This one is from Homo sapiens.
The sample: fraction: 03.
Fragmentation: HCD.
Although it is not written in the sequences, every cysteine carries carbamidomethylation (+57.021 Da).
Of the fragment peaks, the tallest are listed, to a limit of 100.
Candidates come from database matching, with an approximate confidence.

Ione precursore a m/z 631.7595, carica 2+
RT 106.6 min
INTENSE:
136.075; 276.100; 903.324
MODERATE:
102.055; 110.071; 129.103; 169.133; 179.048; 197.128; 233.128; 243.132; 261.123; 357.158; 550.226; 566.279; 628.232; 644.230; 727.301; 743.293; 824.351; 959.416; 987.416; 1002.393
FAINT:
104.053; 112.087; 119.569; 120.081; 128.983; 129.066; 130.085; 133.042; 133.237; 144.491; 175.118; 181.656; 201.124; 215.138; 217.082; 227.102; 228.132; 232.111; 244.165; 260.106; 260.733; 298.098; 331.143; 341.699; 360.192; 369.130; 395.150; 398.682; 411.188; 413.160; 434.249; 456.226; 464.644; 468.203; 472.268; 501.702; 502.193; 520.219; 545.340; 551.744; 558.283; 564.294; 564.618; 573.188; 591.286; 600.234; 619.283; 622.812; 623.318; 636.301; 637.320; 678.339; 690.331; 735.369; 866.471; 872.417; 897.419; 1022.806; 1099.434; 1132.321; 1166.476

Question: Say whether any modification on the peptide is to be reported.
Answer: Modifications to report: none.

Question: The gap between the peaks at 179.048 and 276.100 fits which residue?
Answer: With a residue mass of 97.053, proline (P) matches the gap of 97.052.

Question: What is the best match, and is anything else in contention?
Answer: YPVCVACHPC 0.99

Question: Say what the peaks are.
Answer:
110.071,immonium H
133.042,immonium C(cam)
136.075,immonium Y
169.133,int. PV-CO
179.048,y1
197.128,int. PV
232.111,int. VC-CO
233.128,a2
260.106,int. VC
261.123,b2
276.100,y2
298.098,int. CH
331.143,int. CVA
357.158,int. PVC
360.192,b3
369.130,int. ACH
395.150,y3-H2O
413.160,y3
456.226,int. PVCV
468.203,int. VACH
501.702,y8^2
520.219,b4
550.226,y9^2
573.188,y4
619.283,b5
644.230,y5
690.331,b6
743.293,y6
903.324,y7
959.416,a8
987.416,b8
1002.393,y8
1099.434,y9

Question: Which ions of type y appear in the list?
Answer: y1, y2, y3, y4, y5, y6, y7, y8 and y9.